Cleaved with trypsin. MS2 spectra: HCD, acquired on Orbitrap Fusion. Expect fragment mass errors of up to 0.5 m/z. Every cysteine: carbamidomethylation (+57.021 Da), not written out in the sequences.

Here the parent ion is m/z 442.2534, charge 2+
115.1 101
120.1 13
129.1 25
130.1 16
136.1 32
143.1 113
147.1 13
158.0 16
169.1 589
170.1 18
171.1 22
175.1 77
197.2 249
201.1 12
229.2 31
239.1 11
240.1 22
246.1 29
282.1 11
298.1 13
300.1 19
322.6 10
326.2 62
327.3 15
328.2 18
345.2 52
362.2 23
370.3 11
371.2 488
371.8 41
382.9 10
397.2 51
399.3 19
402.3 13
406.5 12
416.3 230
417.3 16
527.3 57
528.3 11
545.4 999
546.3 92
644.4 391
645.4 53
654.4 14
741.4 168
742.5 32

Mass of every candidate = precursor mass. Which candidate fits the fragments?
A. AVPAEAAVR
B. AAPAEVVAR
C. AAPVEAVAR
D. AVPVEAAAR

Final answer: C, AAPVEAVAR. Match counts for b and y ions: 6 for A, 10 for B, 12 for C and 4 for D.

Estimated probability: 99%
Fragment ions: y1 = 175.1, y2 = 246.1, y3 = 345.2, y4 = 416.3, y5 = 545.4, y6 = 644.4, y7 = 741.4, y7++ = 371.2, b2 = 143.1, b3 = 240.1, y2-NH3 = 229.2, y5-H2O = 527.3, a2 = 115.1, y4 isotope = 417.3, y5 isotope = 546.3, y6 isotope = 645.4, y7 isotope = 742.5